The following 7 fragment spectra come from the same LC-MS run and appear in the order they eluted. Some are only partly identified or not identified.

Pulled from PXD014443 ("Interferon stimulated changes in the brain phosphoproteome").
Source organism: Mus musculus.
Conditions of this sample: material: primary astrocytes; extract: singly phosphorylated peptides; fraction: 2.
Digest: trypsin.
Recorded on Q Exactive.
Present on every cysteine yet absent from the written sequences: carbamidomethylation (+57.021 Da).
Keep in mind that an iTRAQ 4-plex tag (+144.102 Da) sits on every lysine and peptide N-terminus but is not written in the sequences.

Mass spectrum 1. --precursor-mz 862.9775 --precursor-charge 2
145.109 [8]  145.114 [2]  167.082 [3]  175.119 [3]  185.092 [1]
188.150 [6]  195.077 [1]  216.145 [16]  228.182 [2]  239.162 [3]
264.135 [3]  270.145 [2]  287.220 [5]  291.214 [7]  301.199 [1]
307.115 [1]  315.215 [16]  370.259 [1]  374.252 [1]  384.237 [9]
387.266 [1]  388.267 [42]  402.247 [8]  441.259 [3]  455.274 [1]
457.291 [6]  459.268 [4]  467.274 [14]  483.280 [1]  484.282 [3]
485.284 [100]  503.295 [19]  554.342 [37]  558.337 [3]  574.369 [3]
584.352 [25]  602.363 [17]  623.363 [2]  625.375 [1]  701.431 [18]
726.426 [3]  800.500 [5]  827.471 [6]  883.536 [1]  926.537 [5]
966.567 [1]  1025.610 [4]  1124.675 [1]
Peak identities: 145.109: cleaved tag, 188.150: a1, 216.145: b1, 270.145: int TAP, 287.220: a2, 291.214: y1, 315.215: b2, 370.259: y2-H2O, 374.252: a3, 384.237: b3-H2O, 388.267: y2, 402.247: b3, 457.291: y3-H3PO4, 485.284: b4-H2O, 503.295: b4, 554.342: y4-H3PO4, 574.369: a5, 584.352: b5-H2O, 602.363: b5, 625.375: y5-H3PO4, 701.431: b6, 726.426: y6-H3PO4, 800.500: b7, 827.471: y7-H3PO4, 883.536: b8-H2O, 926.537: y8-H3PO4, 1025.610: y9-H3PO4, 1124.675: y10-H3PO4
Proposed peptides:
* AVSTVVVTTAPS[+79.9663]PK (confident)
Monoisotopic mass: 1723.9365 Da
Backbone bonds with an ion: 9 of 13
Protein: Nuclear factor related to kappa-B-binding protein (Nfrkb, Q6PIJ4)
Order not shown by the fragments: T8-S12

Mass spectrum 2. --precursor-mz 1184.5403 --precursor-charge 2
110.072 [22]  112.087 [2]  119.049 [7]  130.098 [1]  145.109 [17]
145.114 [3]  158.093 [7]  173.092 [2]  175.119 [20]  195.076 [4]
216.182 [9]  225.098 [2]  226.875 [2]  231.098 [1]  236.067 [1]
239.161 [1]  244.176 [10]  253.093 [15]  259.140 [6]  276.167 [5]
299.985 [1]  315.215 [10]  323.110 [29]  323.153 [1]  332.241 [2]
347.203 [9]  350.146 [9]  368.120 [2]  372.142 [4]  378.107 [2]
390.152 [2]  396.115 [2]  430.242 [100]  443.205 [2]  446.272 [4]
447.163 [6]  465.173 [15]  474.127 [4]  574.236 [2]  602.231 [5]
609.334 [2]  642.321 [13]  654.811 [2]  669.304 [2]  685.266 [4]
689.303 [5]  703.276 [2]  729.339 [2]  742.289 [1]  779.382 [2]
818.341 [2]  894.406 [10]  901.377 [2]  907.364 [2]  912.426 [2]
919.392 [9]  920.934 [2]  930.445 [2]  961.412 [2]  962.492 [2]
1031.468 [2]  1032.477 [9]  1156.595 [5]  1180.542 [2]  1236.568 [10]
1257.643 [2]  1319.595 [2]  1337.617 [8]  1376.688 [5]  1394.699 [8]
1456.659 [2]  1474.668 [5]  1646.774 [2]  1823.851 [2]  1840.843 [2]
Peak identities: 110.072: immonium H, 112.087: immonium R-NH3, 145.109: cleaved tag, 158.093: y1-NH3, 173.092: int AT, 175.119: y1, 216.182: a1, 225.098: int DH-CO, 231.098: int TE, 244.176: b1, 253.093: int DH, 259.140: y2-NH3, 276.167: y2, 315.215: b2, 347.203: y3, 350.146: int PDH, 368.120: int DHD, 390.152: int HDH, 430.242: b3, 443.205: int HTGF, 446.272: y4, 465.173: int DPDH, 474.127: int TEY[+79.9663], 602.231: int PDHDH, 642.321: b5, 669.304: y11^2, 689.303: y5, 703.276: int PDHDHT, 779.382: b6, 818.341: y6, 894.406: b7, 901.377: y7-H2O, 919.392: y7, 961.412: y16-NH3^2, 1031.468: b8, 1032.477: y8, 1236.568: y10, 1319.595: y11-H2O, 1337.617: y11, 1456.659: y12-H2O, 1474.668: y12
Proposed peptides:
* VADPDHDHTGFLTEY[+79.9663]VATR (fairly confident)
* VADPDHDHTGFLT[+79.9663]EYVATR (doubtful)
Monoisotopic mass: 2367.0654 Da
Backbone bonds with an ion: 16 of 18
Order not shown by the fragments: P4-D5, G10-F11

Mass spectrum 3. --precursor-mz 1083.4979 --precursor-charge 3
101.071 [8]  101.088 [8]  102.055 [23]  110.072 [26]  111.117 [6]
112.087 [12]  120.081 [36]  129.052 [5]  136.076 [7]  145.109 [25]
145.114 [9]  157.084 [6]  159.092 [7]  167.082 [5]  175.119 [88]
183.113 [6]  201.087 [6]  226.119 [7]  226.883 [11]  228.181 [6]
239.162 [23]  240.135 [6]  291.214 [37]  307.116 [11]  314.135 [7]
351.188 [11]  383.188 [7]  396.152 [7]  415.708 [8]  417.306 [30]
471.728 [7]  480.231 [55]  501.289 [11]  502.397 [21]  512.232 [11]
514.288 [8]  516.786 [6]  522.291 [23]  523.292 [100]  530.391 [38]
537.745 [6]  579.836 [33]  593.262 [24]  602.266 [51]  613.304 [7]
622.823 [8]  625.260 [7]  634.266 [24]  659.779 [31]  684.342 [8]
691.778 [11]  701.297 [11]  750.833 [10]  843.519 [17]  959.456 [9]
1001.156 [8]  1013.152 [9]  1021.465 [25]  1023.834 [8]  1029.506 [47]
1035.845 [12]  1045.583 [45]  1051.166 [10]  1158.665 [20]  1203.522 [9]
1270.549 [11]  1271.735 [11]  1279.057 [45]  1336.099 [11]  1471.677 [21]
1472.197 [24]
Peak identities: 102.055: immonium E, 112.087: immonium R-NH3, 145.109: cleaved tag, 175.119: y1, 314.135: int PSE, 351.188: y6-CH4SO^2, 383.188: y6^2, 417.306: b1, 480.231: y8-CH4SO^2, 501.289: y4-CH4SO, 502.397: a2, 512.232: y8^2, 514.288: b7-H2O^2, 523.292: b7^2, 530.391: b2, 579.836: b8^2, 602.266: y10-CH4SO^2, 625.260: y10-H2O^2, 634.266: y10^2, 659.779: y11-CH4SO^2, 691.778: y11^2, 843.519: b5, 959.456: y8-CH4SO, 1045.583: b7, 1158.665: b8, 1203.522: y10-CH4SO, 1271.735: b9
Proposed peptides:
* KLPSESDLLEGEVT[+79.9663]DEDEEAEM[+15.9949]SRR (fairly confident)
Monoisotopic mass: 3247.4683 Da
Backbone bonds with an ion: 11 of 24
Protein: Inactive phospholipase C-like protein 1 (Plcl1, Q3USB7)
Order not shown by the fragments: P3-E5, S6-D7, E10-T14, E16-D17, A20-R24

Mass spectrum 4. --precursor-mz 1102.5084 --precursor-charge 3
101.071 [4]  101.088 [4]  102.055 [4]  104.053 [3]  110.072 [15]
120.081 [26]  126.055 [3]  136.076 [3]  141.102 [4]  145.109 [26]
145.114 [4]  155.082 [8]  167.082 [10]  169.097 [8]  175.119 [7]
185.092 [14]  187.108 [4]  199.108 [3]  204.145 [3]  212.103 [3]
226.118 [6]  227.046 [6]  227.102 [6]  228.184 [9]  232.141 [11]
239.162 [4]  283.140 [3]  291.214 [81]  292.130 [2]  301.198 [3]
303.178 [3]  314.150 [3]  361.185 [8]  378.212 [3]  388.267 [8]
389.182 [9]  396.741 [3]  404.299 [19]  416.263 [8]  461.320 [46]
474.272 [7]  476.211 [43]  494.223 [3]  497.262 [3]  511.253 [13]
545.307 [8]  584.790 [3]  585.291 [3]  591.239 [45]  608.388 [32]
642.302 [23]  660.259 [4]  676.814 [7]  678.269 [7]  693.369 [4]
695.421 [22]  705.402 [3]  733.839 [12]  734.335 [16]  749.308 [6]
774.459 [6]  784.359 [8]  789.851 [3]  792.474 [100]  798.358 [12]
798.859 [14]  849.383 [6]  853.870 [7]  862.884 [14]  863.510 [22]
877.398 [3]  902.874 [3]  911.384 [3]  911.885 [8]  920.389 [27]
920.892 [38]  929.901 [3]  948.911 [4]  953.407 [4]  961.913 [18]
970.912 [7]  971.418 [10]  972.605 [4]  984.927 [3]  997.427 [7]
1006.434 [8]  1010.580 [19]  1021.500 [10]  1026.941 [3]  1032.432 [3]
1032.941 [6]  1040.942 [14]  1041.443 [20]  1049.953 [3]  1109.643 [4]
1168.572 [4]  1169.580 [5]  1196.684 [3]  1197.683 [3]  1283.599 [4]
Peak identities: 102.055: immonium E, 120.081: immonium F, 141.102: int AP-CO, 145.109: cleaved tag, 167.082: int PS-H2O, 169.097: int AP, 185.092: int PS, 187.108: int SV, 204.145: a1, 232.141: b1, 291.214: y1, 292.130: int SFG, 361.185: b2, 389.182: int PSFG, 396.741: y6^2, 404.299: y2, 461.320: y3, 476.211: b3, 511.253: b7^2, 584.790: b8^2, 585.291: b8^2+i, 591.239: b4, 608.388: y4, 642.302: b9^2, 660.259: b5-H2O, 676.814: b10-H3PO4^2, 678.269: b5, 695.421: y5, 733.839: b11-H3PO4^2, 734.335: b11-H3PO4^2+i, 749.308: b6, 774.459: y6-H2O, 792.474: y6, 798.358: b12-H3PO4^2, 798.859: b12-H3PO4^2+i, 862.884: b13-H3PO4^2, 863.510: y7, 920.389: b14-H3PO4^2, 920.892: b14-H3PO4^2+i, 970.912: b15-H3PO4^2, 971.418: b15-H3PO4^2+i, 1006.434: b16-H3PO4^2, 1010.580: y8, 1021.500: b7, 1049.953: b17-H3PO4^2, 1109.643: y9, 1168.572: b8, 1169.580: b8+i, 1196.684: y10, 1197.683: y10+i, 1283.599: b9
Proposed peptides:
* SEDDSAKFDS[+79.9663]NEEDTASVFAPSFGLK (confident)
Monoisotopic mass: 3304.5026 Da
Backbone bonds with an ion: 19 of 25
Protein: DNA topoisomerase 2-beta (Top2b, Q64511)
Order not shown by the fragments: S10-A16

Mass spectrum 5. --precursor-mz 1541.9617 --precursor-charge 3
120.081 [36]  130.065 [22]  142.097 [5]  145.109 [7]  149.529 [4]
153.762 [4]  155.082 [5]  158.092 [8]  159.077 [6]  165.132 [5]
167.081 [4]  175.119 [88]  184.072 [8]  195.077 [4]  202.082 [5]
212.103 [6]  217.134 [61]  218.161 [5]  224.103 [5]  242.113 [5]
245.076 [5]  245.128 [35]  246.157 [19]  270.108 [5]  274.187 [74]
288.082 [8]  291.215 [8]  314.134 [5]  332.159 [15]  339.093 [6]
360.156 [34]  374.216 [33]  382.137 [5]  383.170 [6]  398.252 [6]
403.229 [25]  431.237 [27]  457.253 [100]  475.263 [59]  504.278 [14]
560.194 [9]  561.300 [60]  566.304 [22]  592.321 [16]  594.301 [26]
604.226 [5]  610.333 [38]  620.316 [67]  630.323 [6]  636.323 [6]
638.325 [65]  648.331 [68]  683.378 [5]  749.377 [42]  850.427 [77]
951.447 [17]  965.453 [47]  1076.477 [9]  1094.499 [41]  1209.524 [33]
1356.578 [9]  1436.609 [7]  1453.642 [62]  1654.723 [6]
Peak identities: 120.081: immonium F, 145.109: cleaved tag, 158.092: y1-NH3, 159.077: int GT, 175.119: y1, 184.072: int SN-H2O, 202.082: int SN, 212.103: int NP, 217.134: int PF-CO, 218.161: a1, 245.076: int DE, 245.128: int PF, 246.157: b1, 274.187: y2, 314.134: int PTD, 332.159: int PFS, 360.156: int PFD, 374.216: b2, 403.229: y3, 457.253: b3-H2O, 475.263: b3, 504.278: y4, 561.300: y5, 604.226: int PFDED, 610.333: a4, 620.316: b4-H2O, 630.323: y6-H2O, 638.325: b4, 648.331: y6, 749.377: y7, 850.427: y8, 951.447: b7, 965.453: y9, 1076.477: y10-H2O, 1094.499: y10, 1209.524: y11, 1436.609: b11-H3PO4, 1453.642: y13, 1654.723: y15
Proposed peptides:
* TQTYPTDWS[+79.9663]DDESNNPFSSTDANGDSNPFDEDTTSGTEVR (leaning)
* TQTYPT[+79.9663]DWSDDESNNPFSSTDANGDSNPFDEDTTSGTEVR (doubtful)
* TQTYPTDWSDDES[+79.9663]NNPFSSTDANGDSNPFDEDTTSGTEVR (doubtful)
Protein: Protein kinase C and casein kinase substrate in neurons protein 2 (Pacsin2, Q9WVE8)

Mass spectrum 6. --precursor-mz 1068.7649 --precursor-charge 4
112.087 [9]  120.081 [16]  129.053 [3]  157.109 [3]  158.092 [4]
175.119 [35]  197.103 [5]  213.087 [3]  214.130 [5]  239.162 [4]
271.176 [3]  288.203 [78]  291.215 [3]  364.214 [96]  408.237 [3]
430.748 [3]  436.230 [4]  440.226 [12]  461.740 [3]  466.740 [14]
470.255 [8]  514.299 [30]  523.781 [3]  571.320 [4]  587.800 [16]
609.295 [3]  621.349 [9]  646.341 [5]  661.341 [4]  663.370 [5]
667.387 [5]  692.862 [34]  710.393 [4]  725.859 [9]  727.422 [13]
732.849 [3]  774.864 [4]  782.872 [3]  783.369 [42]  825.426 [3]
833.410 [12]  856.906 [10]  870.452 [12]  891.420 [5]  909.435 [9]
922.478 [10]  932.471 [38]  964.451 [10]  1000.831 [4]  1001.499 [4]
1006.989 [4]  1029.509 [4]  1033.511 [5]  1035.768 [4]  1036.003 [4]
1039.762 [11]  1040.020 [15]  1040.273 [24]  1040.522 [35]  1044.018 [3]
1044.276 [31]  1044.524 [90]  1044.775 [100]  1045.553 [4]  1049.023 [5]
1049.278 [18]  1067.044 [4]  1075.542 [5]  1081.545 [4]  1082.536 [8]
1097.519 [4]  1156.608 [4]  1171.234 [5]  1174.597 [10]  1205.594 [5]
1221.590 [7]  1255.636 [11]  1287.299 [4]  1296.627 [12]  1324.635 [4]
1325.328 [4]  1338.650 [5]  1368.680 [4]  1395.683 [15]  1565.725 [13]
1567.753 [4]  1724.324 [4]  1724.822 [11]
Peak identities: 112.087: immonium R-NH3, 120.081: immonium F, 157.109: y1-H2O, 158.092: y1-NH3, 175.119: y1, 213.087: int PD, 214.130: int GR, 271.176: y2-NH3, 288.203: y2, 364.214: y6^2, 408.237: a3, 436.230: b3, 440.226: int GRPE, 461.740: y8-NH3^2, 466.740: b8^2, 470.255: y8^2, 514.299: y4, 587.800: b10^2, 646.341: b5-NH3, 661.341: b11^2, 663.370: b5, 692.862: y13^2, 710.393: y6-NH3, 725.859: b12^2, 727.422: y6, 774.864: b13-NH3^2, 783.369: b13^2, 825.426: y7-NH3, 833.410: y16-H3PO4^2, 856.906: b14^2, 891.420: b15-H2O^2, 922.478: y8-NH3, 932.471: b8, 964.451: b16^2, 1044.276: prec-H3PO4^4, 1044.524: prec-H3PO4^4+i, 1044.775: prec-H3PO4^4+2i, 1045.553: b9, 1174.597: b10, 1205.594: b20^2, 1395.683: b24-H3PO4^2, 1565.725: b13, 1724.324: b31-H3PO4^2, 1724.822: b31-H3PO4^2+i
Proposed peptides:
* SGFARPGDLEFEDFSQVINRVPS[+79.9663]DSSLGTPDGRPELR (leaning)
* SGFARPGDLEFEDFSQVINRVPSDSSLGT[+79.9663]PDGRPELR (doubtful)
Protein: Cdc42-interacting protein 4 (Trip10, Q8CJ53)

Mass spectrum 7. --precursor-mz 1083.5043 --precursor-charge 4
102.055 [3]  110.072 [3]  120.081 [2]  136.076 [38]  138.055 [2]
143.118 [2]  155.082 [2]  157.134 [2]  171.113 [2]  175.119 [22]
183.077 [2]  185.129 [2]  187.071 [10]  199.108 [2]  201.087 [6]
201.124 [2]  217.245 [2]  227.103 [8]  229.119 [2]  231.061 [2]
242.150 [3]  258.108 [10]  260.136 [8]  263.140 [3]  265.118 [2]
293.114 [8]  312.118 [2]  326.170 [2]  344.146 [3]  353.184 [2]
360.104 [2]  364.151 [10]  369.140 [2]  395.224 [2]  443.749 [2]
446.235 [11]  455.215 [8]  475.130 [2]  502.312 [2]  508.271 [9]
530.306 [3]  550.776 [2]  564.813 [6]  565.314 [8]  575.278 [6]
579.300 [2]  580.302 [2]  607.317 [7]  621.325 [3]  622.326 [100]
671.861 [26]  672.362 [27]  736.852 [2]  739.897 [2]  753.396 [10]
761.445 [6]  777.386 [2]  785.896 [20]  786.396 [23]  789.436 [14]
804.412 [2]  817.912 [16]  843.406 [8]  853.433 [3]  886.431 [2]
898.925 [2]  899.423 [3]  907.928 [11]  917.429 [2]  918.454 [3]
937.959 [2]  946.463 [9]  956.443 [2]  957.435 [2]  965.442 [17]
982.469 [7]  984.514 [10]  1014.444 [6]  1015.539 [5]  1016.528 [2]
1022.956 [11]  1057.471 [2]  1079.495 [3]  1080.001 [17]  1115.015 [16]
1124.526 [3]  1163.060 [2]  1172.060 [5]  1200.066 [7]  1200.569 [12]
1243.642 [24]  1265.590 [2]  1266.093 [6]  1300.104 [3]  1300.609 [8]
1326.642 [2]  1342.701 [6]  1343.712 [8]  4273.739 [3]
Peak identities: 102.055: immonium E, 136.076: immonium Y, 143.118: int GL-CO, 157.134: int LA-CO, 171.113: int GL, 175.119: y1, 183.077: int EA-H2O, 185.129: int LA, 187.071: int EG, 199.108: int PE-CO, 201.087: int EA, 201.124: int LD-CO, 227.103: int PE, 229.119: int LD, 231.061: int DD, 242.150: int GLA, 258.108: int AEG, 260.136: b1, 263.140: int VY, 265.118: int YE-CO, 293.114: int YE, 344.146: int LDD, 360.104: int DDE, 364.151: int YEA, 395.224: b5^2, 443.749: b6^2, 446.235: y4, 455.215: int PELD, 475.130: int DDED, 508.271: b7^2, 530.306: int YRPI, 550.776: y10-H3PO4^2, 564.813: b8^2, 575.278: y5, 579.300: b3, 607.317: y11-H3PO4^2, 622.326: b9^2, 671.861: b10^2, 672.362: b10^2+i, 753.396: b11^2, 761.445: a5, 785.896: y14-H3PO4^2, 786.396: y14-H3PO4^2+i, 789.436: b5, 817.912: b12^2, 843.406: y15-H3PO4^2, 853.433: b13^2, 907.928: y16-H3PO4^2, 937.959: b15-NH3^2, 946.463: b15^2, 965.442: y17-H3PO4^2, 1015.539: b7, 1022.956: y18-H3PO4^2, 1079.495: y19-H3PO4^2, 1115.015: y20-H3PO4^2, 1200.066: y22-H3PO4^2, 1200.569: y22-H3PO4^2+i, 1243.642: b9, 1266.093: b21-NH3^2, 1300.104: y24-H3PO4^2, 1342.701: b10, 1343.712: b10+i
Proposed peptides:
* DYRPIPELDVYEAEGLALDDEDVEELTAS[+79.9663]QREAAER (leaning)
* DYRPIPELDVYEAEGLALDDEDVEELT[+79.9663]ASQREAAER (doubtful)
Protein: DNA replication licensing factor MCM2 (Mcm2, P97310)